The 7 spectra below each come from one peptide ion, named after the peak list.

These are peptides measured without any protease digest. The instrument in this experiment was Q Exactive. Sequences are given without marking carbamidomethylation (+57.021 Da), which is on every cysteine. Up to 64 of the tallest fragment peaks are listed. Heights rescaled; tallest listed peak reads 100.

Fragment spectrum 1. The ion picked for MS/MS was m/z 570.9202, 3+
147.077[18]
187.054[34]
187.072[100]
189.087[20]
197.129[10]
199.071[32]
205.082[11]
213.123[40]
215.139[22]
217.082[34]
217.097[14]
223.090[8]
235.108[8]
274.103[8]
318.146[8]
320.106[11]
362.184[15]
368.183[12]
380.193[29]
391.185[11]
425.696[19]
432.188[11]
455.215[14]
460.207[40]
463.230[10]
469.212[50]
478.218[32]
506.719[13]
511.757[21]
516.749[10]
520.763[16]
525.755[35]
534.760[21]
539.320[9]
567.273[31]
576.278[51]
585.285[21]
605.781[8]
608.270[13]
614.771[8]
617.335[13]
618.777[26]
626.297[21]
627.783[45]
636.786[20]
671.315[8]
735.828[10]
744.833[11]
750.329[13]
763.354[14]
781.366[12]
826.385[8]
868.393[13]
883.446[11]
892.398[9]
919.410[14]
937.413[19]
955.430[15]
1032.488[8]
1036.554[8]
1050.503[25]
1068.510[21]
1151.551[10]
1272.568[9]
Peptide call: ELHTYHSSLTCFSE
How sure: 90%
PTMs: only the fixed ones
Backbone bonds with an ion: 6 of 13
Protein: C-type lectin domain family 6 member A (Clec6a, Q9JKF4)
Residues: 54-67
Fragment matches: 380.193: b3, 781.366: b6, 391.185: b6^2, 868.393: b7, 955.430: b8, 478.218: b8^2, 1068.510: b9, 534.760: b9^2, 585.285: b10^2, 217.082: y2-18, 362.184: b3-18, 463.230: b4-18, 626.297: b5-18, 763.354: b6-18, 425.696: b7-18^2, 937.413: b8-18, 469.212: b8-18^2, 1050.503: b9-18, 525.755: b9-18^2, 1151.551: b10-18, 576.278: b10-18^2, 215.139: a2, 217.097: int. FS-18, 235.108: int. FS

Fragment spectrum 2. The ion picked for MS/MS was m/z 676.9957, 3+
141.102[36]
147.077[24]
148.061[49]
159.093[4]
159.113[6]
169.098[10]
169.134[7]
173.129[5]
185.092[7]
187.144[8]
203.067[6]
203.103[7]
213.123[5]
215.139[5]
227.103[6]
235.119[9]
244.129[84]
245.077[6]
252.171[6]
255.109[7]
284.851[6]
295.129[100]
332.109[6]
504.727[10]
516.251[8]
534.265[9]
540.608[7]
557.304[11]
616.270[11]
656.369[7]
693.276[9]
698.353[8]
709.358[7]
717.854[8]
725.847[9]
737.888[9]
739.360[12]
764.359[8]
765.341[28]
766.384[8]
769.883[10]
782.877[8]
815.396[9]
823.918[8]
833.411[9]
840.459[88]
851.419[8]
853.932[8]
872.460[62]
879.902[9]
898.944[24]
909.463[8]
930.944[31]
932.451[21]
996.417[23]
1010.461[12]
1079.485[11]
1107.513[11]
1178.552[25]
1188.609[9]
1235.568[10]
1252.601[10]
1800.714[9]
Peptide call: APSEERVYM[Oxidation]VGKANSVFE
How sure: 90%
PTMs: oxidation on M9
Backbone bonds with an ion: 8 of 17
Protein: Renin receptor (Atp6ap2, Q9CYN9)
Residues: 129-146
Fragment matches: 148.061: y1, 295.129: y2, 851.419: y8, 930.944: y16^2, 169.098: b2, 932.451: b8, 1079.485: b9, 1178.552: b10, 1235.568: b11, 717.854: b13^2, 833.411: y8-18, 898.944: y16-64^2, 141.102: a2

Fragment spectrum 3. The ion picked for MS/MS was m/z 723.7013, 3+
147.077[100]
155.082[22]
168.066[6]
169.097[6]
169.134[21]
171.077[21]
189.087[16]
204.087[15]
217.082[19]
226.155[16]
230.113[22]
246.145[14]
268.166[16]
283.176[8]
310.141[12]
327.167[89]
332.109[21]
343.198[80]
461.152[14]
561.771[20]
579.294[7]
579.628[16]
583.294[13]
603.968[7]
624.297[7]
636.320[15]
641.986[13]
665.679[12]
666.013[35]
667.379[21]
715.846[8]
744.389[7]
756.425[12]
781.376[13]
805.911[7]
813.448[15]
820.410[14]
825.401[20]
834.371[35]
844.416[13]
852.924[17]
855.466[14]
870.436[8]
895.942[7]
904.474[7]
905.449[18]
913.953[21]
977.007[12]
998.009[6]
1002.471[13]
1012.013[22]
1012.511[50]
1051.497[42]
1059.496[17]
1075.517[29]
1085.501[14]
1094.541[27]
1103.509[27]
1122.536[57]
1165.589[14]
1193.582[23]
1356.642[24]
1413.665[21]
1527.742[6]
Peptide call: TDDEKVRVSYYGPKTSPVQ
How sure: 99%
PTMs: none
Backbone bonds with an ion: 11 of 18
Protein: Protein-arginine deiminase type-4 (Padi4, Q9Z183)
Residues: 87-105
Fragment matches: 147.077: y1, 246.145: y2, 343.198: y3, 756.425: y7, 813.448: y8, 977.007: y17^2, 217.082: b2, 332.109: b3, 461.152: b4, 844.416: b7, 1193.582: b10, 1356.642: b11, 1413.665: b12, 870.436: b15^2, 913.953: b16^2, 1012.013: b18^2, 1012.511: b9-18, 189.087: a2, 1165.589: a10, 155.082: int. GP, 226.155: int. PK, 283.176: int. GPK

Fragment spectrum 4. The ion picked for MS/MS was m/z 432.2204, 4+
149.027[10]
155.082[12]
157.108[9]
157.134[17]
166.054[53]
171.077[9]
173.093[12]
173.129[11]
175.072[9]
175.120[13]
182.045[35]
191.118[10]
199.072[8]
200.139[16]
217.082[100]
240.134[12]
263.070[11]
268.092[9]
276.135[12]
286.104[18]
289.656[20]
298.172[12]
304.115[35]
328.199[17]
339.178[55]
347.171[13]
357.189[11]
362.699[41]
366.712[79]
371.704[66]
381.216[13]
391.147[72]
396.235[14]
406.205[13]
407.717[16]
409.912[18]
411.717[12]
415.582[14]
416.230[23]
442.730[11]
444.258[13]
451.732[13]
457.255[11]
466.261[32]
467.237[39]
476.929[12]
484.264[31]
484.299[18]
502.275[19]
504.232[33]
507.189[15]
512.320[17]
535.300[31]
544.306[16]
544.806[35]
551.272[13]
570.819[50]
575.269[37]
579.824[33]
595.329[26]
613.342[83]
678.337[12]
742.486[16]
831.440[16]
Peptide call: EARQKFAGAKAISSDM[Oxidation]
How sure: 90%
PTMs: oxidation on M16
Backbone bonds with an ion: 6 of 15
Protein: ADP-ribosylation factor GTPase-activating protein 2 (Arfgap2, Q99K28)
Residues: 419-434
Fragment matches: 166.054: y1, 357.189: b3, 613.342: b5, 416.230: b7^2, 544.306: b10^2, 579.824: b11^2, 217.082: y2-64, 263.070: y2-18, 304.115: y3-64, 391.147: y4-64, 504.232: y5-64, 575.269: y6-64, 339.178: b3-18, 467.237: b4-18, 595.329: b5-18, 298.172: b5-18^2, 371.704: b6-18^2, 407.717: b7-17^2, 535.300: b10-18^2, 570.819: b11-18^2, 173.093: a2, 276.135: int. FAG, 328.199: int. AGAK, 347.171: int. FAGA, 484.299: int. ARQK

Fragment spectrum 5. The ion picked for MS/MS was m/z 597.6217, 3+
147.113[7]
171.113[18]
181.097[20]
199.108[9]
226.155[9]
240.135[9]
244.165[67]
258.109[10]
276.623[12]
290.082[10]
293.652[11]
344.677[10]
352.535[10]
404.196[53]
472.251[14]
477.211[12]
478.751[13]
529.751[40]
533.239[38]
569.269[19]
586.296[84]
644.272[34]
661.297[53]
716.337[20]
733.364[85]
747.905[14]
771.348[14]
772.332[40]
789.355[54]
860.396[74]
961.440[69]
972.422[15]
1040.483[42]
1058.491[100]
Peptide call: KQSQNFPTAQQECPK
How sure: 99%
PTMs: only the fixed ones
Backbone bonds with an ion: 11 of 14
Protein: Integrin alpha-X (Itgax, Q9QXH4)
Residues: 134-148
Fragment matches: 147.113: y1, 244.165: y2, 404.196: y3, 533.239: y4, 661.297: y5, 789.355: y6, 860.396: y7, 961.440: y8, 1058.491: y9, 529.751: y9^2, 472.251: b4, 586.296: b5, 293.652: b5^2, 733.364: b6, 226.155: y2-18, 644.272: y5-17, 771.348: y6-18, 772.332: y6-17, 1040.483: y9-18, 240.135: b2-17, 569.269: b5-17, 716.337: b6-17, 171.113: int. PT-28, 181.097: int. PT-18, 199.108: int. PT, 258.109: int. QE, 290.082: int. EC, 477.211: int. SQNF

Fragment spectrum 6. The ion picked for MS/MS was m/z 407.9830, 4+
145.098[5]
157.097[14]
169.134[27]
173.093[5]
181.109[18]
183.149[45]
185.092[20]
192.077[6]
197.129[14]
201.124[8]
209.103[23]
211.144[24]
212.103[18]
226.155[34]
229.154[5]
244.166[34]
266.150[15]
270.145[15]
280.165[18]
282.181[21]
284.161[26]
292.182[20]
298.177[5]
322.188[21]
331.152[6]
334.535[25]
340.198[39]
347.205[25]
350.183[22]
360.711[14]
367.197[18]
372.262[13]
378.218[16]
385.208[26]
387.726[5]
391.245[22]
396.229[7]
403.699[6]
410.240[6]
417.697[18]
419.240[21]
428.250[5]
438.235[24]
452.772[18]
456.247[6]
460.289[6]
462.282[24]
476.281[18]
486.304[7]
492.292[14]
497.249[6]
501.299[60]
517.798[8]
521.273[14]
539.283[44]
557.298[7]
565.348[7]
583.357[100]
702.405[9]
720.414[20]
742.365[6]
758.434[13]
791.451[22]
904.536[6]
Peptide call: SPVTATAPLAHPNKPK
How sure: 99%
PTMs: none
Backbone bonds with an ion: 13 of 15
Protein: Jupiter microtubule associated homolog 2 (Jpt2, Q6PGH2)
Residues: 97-112
Fragment matches: 244.166: y2, 372.262: y3, 486.304: y4, 583.357: y5, 292.182: y5^2, 720.414: y6, 360.711: y6^2, 791.451: y7, 396.229: y7^2, 904.536: y8, 452.772: y8^2, 501.299: y9^2, 334.535: y9^3, 185.092: b2, 284.161: b3, 385.208: b4, 456.247: b5, 557.298: b6, 226.155: y2-18, 266.150: b3-18, 367.197: b4-18, 438.235: b5-18, 539.283: b6-18, 157.097: a2, 428.250: a5, 145.098: int. TA-28, 169.134: int. PV-28, 173.093: int. TA, 181.109: int. AH-28, 183.149: int. PL-28, 197.129: int. PV, 201.124: int. VT, 209.103: int. AH, 211.144: int. PL, 212.103: int. PN, 270.145: int. TAP, 280.165: int. PVT-18, 282.181: int. APL, 298.177: int. PVT, 322.188: int. LAH, 340.198: int. PNK, 419.240: int. PLAH

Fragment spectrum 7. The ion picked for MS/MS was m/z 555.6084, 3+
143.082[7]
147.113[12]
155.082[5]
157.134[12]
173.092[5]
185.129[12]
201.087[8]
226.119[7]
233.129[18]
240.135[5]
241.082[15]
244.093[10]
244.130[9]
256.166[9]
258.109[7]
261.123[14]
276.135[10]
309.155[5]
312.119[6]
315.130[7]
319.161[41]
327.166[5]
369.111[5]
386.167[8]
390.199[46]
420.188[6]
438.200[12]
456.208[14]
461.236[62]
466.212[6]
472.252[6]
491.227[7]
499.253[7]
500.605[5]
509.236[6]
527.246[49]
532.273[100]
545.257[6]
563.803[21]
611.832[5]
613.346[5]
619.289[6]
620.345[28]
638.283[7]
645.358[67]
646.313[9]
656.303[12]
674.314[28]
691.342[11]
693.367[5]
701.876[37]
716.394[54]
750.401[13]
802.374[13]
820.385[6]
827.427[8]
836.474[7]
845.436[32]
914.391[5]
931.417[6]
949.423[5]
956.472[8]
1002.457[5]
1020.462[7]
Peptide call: ESKEAFQEALAAAGDK
How sure: 99%
PTMs: none
Backbone bonds with an ion: 10 of 15
Protein: Thioredoxin (Txn, P10639)
Residues: 6-21
Fragment matches: 147.113: y1, 319.161: y3, 390.199: y4, 461.236: y5, 532.273: y6, 645.358: y7, 716.394: y8, 845.436: y9, 173.092: b3^2, 545.257: b5, 820.385: b7, 949.423: b8, 1020.462: b9, 244.130: y2-18, 827.427: y9-18, 956.472: y10-17, 327.166: b3-18, 456.208: b4-18, 527.246: b5-18, 674.314: b6-18, 802.374: b7-18, 931.417: b8-18, 466.212: b8-18^2, 1002.457: b9-18, 143.082: int. AA, 157.134: int. AL-28, 185.129: int. AL, 201.087: int. EA, 244.093: int. AGD, 256.166: int. ALA, 258.109: int. QE, 276.135: int. FQ, 315.130: int. AAGD